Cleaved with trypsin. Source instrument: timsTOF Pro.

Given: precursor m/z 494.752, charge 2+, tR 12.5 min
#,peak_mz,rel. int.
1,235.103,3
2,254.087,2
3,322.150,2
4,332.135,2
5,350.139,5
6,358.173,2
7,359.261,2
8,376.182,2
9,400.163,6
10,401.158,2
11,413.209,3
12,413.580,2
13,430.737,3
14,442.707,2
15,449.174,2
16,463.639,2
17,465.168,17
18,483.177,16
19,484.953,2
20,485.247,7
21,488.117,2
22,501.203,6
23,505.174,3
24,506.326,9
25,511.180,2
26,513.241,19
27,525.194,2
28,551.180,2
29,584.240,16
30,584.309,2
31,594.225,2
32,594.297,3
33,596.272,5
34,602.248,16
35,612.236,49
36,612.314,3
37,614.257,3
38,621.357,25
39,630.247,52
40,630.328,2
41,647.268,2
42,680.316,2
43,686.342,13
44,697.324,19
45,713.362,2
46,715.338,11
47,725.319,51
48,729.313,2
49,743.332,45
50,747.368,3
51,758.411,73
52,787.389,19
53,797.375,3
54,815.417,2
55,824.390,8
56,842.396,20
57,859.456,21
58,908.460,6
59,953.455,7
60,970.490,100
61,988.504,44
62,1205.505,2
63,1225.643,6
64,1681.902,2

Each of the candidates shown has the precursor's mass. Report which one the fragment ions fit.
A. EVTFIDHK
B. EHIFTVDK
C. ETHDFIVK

The answer is C. b and y ion matches: 2 for A, 2 for B and 9 for C.

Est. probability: 99%
Identified fragments: 350.14 [b_3-H2O], 359.26 [y_3], 376.18 [internal DFI], 465.17 [b_4-H2O], 483.18 [b_4], 501.20 [internal THDF], 506.33 [y_4], 513.24 [internal HDFI], 602.25 [a_5], 612.24 [b_5-H2O], 621.36 [y_5], 630.25 [b_5], 715.34 [a_6], 725.32 [b_6-H2O], 743.33 [b_6], 758.41 [y_6], 824.39 [b_7-H2O], 842.40 [b_7], 859.46 [y_7], 988.50 [parent]